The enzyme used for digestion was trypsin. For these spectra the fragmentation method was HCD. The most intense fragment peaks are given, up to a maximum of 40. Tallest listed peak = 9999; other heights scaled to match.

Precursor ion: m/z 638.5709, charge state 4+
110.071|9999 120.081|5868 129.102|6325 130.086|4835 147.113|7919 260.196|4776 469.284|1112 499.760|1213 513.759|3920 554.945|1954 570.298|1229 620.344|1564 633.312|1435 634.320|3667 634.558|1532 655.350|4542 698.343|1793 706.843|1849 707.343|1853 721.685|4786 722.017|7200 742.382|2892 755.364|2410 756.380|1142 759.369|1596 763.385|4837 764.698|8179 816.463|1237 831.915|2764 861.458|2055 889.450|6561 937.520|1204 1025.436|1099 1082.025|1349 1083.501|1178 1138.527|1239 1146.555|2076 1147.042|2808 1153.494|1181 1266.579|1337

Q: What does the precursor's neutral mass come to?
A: Neutral mass = 4 × (m/z − 1.00728) = 2550.254 Da.

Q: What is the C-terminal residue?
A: Lysine, written K.

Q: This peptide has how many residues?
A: Residue count: 21.

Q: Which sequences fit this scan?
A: RAQLADSFHLQQFFRDSDELK (near certain)

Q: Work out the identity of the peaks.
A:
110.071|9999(imm. H) 120.081|5868(imm. F) 129.102|6325(y1-H2O+) 130.086|4835(y1-NH3+) 147.113|7919(y1+) 260.196|4776(y2+) 469.284|1112(b4+) 499.760|1213(?) 513.759|3920(b9++) 554.945|1954(y13+++) 570.298|1229(b10++) 620.344|1564(?) 633.312|1435(?) 634.320|3667(?) 634.558|1532(?) 655.350|4542(b6+) 698.343|1793(?) 706.843|1849(y11++) 707.343|1853(y11++ M+1) 721.685|4786(b18+++) 722.017|7200(b18+++ M+1) 742.382|2892(b7+) 755.364|2410(?) 756.380|1142(?) 759.369|1596(?) 763.385|4837(y12++) 764.698|8179(b19+++) 816.463|1237(?) 831.915|2764(y13++) 861.458|2055(a8+) 889.450|6561(b8+) 937.520|1204(?) 1025.436|1099(?) 1082.025|1349(b18++) 1083.501|1178(?) 1138.527|1239(?) 1146.555|2076(?) 1147.042|2808(?) 1153.494|1181(?) 1266.579|1337(?)

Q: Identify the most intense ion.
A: The annotation at m/z 110.071 is imm. H, which stands for the immonium ion of histidine.

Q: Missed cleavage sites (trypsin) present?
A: n = 2; after R1 and R15.

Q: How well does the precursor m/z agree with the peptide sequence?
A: Calculated m/z 638.5727 implies an error of -2.8 ppm.